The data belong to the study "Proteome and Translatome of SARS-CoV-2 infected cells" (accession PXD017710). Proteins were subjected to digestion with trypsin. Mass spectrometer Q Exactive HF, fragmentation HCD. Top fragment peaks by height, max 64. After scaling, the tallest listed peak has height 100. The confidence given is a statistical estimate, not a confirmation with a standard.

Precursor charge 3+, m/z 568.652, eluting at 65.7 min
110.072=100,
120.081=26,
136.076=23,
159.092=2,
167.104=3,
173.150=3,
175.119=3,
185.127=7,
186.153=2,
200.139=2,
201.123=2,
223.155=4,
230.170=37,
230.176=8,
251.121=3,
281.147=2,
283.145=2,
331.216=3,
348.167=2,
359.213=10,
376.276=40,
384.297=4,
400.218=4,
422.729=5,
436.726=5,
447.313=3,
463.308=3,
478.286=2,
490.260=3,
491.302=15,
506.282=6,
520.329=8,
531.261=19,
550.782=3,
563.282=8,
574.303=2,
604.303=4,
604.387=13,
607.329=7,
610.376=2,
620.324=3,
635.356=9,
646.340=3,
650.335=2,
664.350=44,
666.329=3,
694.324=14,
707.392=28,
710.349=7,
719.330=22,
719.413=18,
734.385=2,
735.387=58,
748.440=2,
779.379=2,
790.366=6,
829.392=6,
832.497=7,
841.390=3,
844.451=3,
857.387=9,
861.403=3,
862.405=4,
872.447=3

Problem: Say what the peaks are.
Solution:
- y1 +K[+229.1629], 376.276
- y2 +D, 491.302
- y3 +I, 604.387
- y4 +D, 719.413
- y5 +I, 832.497
- b1 +[+229.1629]-E, 359.213
- b2 +F, 506.282
- b3 +T, 607.329
- b4 +G, 664.350
- b5 +A, 735.387
- b6 +H, 872.447
- b6²⁺, 436.726
- b8²⁺ +ID, 550.782
- b4-H2O, 646.340
- a1, 331.216
- a2, 478.286
- a5, 707.392
- a6, 844.451
- Imm-H, 110.072
- Imm-F, 120.081
- tag ion, 230.170

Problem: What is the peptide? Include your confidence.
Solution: [+229.1629]-EFTGAHIDIDK[+229.1629] (0.99)

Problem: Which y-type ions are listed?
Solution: y1, y2, y3, y4 and y5.